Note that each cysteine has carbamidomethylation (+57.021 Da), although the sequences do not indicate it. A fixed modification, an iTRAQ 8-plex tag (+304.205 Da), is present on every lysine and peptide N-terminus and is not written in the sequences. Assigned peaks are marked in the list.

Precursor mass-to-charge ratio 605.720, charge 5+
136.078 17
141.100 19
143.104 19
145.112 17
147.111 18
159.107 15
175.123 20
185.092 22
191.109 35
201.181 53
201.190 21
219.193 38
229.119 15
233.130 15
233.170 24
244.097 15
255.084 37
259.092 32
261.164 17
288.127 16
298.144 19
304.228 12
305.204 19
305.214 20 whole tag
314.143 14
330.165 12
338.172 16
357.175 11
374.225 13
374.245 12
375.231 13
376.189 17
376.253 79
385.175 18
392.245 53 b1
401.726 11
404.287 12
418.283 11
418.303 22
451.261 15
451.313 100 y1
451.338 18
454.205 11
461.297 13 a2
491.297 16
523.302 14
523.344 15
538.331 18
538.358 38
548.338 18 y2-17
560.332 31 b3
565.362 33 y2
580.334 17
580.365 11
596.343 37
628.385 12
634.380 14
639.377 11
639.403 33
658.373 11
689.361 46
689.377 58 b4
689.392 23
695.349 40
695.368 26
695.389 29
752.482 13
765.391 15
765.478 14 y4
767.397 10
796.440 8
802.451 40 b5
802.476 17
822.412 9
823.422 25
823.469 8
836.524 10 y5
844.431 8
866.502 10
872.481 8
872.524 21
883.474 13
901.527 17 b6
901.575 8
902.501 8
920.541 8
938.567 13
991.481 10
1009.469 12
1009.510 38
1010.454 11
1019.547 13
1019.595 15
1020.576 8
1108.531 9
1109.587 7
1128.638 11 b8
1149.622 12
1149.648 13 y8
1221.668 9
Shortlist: {"SPAELVLNFADLDSVPSEASLNK": "99%"}
Molecular formula: C120[13C]14H218N32[15N]2O44
Matched intensity: 22%
Cleavages seen: 11 of 22
Observed mass: 3023.564 Da
Stretches of unproven order: P2-A3, L7-N8, F9-V15, P16-E18, S20-L21

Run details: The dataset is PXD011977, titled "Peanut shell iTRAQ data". This sample is of Arachis hypogaea origin. Conditions of this sample: run type: fraction series; material: shell; extract: high-pH reversed-phase peptide fraction; itraq channels: mixed treatment conditions. Proteins were subjected to digestion with trypsin. The mass spectrometer used for acquisition was TripleTOF 5600.